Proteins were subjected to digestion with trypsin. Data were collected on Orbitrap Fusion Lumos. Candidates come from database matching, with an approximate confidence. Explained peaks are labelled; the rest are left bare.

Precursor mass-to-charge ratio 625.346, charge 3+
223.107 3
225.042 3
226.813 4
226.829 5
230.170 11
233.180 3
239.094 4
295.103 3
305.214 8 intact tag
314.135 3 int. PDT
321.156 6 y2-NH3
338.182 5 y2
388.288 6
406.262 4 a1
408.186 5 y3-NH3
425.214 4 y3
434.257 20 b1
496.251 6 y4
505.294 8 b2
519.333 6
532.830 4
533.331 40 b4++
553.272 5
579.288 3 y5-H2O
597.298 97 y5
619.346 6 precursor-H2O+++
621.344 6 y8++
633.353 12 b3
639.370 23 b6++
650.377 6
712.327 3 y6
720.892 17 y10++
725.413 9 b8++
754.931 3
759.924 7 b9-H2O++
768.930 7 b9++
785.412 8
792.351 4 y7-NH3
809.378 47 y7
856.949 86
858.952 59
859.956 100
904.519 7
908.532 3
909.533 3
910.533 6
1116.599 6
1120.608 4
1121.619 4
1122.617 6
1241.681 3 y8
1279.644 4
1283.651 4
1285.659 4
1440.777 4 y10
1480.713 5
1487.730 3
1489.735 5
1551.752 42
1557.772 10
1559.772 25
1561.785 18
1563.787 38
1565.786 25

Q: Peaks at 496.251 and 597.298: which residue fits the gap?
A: Between the peaks lies a gap of 101.047, matching threonine (T), for which the residue mass is 101.048.

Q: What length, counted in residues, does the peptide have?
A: Number of residues: 11.

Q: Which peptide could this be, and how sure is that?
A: [TMTpro]-EAQK[TMTpro]PDTASYR (confident)